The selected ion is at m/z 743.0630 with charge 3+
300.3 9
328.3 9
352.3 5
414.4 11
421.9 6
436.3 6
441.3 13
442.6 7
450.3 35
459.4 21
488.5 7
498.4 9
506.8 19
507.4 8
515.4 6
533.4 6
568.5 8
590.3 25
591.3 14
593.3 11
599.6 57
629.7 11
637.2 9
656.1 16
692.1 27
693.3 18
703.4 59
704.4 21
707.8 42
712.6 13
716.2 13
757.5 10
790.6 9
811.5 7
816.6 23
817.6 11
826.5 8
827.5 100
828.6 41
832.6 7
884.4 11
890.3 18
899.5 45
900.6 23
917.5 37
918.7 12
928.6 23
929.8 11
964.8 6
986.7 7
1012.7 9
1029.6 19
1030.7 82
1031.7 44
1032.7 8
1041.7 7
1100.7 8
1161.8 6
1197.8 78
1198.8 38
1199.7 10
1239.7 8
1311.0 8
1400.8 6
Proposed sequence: (cam)-RSSSDLITLPATTPPC(cam)PTKK
Conf.: 25%
Not ruled out: RSSSD(cam)LITLPATTPPC(cam)PTKK, probability 15%
Too few site-determining ions to place the modification firmly.
Observed mass: 2226.167 Da
Identified fragments (top candidate): 352.3 b6 2+, 414.4 y7 2+, 459.4 b8 2+, 515.4 y9 2+, 590.3 b5, 599.6 y11 2+, 656.1 y12 2+, 692.1 b13-H2O 2+, 703.4 b6, 704.4 b6 isotope, 712.6 y6-H2O, 816.6 b7, 817.6 b7 isotope, 827.5 y7, 828.6 y7 isotope, 899.5 b8-H2O, 900.6 b8-H2O isotope, 917.5 b8, 918.7 b8 isotope, 928.6 y8, 929.8 y8 isotope, 1012.7 b9-H2O or y9-NH3, 1029.6 y9, 1030.7 b9, 1031.7 b9 isotope, 1100.7 y10, 1197.8 y11, 1311.0 y12, 1400.8 b13

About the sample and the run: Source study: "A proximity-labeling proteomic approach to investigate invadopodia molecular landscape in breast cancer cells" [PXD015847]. The origin of the sample is Homo sapiens. BioID proximity biotinylation was used to map the in-cell neighbours of the invadopodia protein Tks5 in MDA-MB-231 breast cancer cells seeded on gelatin. Biotinylated proteins captured from cells expressing full-length Tks5-BirA*, PX-domain-deleted Tks5-BirA* (short form, not localized to invadopodia) or BirA* alone were compared by label-free quantification, with biological duplicates each injected three times. Sample conditions: strain: MDA-MB-231; material: cells; extract: avidin pulldown of biotinylated proteins. Protein digestion was performed with trypsin. Spectra from LTQ Orbitrap Velos. Fragment tolerance: 0.5 m/z.